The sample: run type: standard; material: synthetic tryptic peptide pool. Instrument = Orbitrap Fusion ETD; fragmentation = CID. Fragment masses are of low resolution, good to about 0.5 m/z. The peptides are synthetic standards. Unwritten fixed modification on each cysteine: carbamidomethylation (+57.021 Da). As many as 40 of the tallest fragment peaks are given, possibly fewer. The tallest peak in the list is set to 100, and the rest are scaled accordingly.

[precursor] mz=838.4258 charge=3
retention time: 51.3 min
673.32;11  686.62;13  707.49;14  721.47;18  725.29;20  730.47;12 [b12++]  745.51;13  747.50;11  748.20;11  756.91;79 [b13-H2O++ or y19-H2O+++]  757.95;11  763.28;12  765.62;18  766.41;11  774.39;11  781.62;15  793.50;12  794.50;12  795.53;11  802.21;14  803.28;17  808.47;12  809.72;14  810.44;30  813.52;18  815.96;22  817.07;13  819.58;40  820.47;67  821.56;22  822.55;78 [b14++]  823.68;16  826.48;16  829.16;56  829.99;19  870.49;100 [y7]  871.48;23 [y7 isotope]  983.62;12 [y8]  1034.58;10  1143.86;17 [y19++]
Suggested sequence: NLLYEYAREGYSALPQLDIER
Certainty: fairly high
Calculated monoisotopic mass: 2512.2598 Da
Intensity explained: 34%
Neutral mass: 2512.256 Da
Stretches of unproven order: N1-L2, L3-S12, P15-R21